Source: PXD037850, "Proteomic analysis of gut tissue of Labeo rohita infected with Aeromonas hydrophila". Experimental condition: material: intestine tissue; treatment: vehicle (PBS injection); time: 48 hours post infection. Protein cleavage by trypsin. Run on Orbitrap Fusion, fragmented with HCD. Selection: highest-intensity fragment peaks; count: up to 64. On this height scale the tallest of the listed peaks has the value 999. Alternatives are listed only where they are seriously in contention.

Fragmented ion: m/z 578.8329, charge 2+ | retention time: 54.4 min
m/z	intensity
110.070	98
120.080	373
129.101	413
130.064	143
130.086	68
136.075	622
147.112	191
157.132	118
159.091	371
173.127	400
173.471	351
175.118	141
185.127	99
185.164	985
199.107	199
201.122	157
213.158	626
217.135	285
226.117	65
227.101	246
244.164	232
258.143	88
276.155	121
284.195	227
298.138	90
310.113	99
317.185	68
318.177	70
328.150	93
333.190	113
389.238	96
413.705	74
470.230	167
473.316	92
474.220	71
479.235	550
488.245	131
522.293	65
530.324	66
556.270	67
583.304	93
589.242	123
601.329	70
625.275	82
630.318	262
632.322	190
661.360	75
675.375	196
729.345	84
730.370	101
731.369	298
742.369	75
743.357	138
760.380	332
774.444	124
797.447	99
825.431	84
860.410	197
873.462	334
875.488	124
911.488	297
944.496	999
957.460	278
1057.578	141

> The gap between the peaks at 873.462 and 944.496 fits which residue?
Measured gap 71.034 versus residue mass 71.037: a match to alanine (A).

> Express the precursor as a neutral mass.
Computed: 1155.651 Da. Method: (m/z − 1.00728) × 2.

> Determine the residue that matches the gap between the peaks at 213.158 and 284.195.
Gap 71.037: alanine (A), residue mass 71.037.

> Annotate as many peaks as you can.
{"y1": 147.11, "y2": 276.16, "y3": 389.24, "y5": 632.32, "y6": 760.38, "y7": 873.46, "y8": 944.50, "y9": 1057.58, "b2": 213.16, "b3": 284.20, "y1-H2O": 129.10, "y1-NH3": 130.09, "y2-H2O": 258.14, "y6-H2O": 742.37, "y6-NH3": 743.36, "a2": 185.16}

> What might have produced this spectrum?
VLALQDQLEK
Certainty: confident, 99%
Likely co-fragmented peptide: SLPETPAEWK/2 at m/z 579.29, with b2 201.12, y2 333.19, y5 630.32, y6 731.37, y7 860.41, y8 957.46